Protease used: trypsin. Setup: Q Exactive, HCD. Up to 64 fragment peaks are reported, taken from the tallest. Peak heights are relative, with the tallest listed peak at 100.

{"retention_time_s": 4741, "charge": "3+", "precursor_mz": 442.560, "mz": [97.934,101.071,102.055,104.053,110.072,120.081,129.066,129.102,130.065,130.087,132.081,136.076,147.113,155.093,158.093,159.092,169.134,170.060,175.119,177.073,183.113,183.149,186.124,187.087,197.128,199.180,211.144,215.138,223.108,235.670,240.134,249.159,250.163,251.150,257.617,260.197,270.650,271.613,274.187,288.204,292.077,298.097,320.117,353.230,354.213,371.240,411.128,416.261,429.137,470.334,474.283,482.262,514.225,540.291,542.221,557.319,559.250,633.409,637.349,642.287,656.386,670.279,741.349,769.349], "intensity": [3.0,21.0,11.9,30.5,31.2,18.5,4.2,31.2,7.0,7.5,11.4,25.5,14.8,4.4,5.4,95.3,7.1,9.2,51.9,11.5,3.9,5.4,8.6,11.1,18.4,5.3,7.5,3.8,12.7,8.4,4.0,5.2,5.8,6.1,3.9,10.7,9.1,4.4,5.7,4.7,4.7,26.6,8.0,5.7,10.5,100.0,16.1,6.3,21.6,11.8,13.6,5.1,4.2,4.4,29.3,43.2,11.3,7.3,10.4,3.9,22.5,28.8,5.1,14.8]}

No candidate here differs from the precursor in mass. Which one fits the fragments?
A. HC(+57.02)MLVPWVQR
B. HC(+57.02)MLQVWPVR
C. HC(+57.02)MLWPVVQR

B, peptide HC(+57.02)MLQVWPVR. Matched ions (b and y): 5 for A, 12 for B and 5 for C.

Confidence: 99%
Peak labels:
| m/z | ion |
|---|---|
| 101.071 | Q immonium |
| 104.053 | M immonium |
| 110.072 | H immonium |
| 158.093 | y1-NH3 |
| 159.092 | W immonium |
| 169.134 | int. PV-CO |
| 175.119 | y1 |
| 186.124 | y3++ |
| 197.128 | int. PV |
| 270.650 | y4-NH3++ |
| 271.613 | b4++ |
| 274.187 | y2 |
| 292.077 | int. C(+57.02)M |
| 298.097 | b2 |
| 353.230 | y3-H2O |
| 354.213 | y3-NH3 |
| 371.240 | y3 |
| 411.128 | b3-H2O |
| 429.137 | b3 |
| 514.225 | a4 |
| 540.291 | y4-NH3 |
| 542.221 | b4 |
| 557.319 | y4 |
| 642.287 | a5 |
| 656.386 | y5 |
| 670.279 | b5 |
| 741.349 | a6 |
| 769.349 | b6 |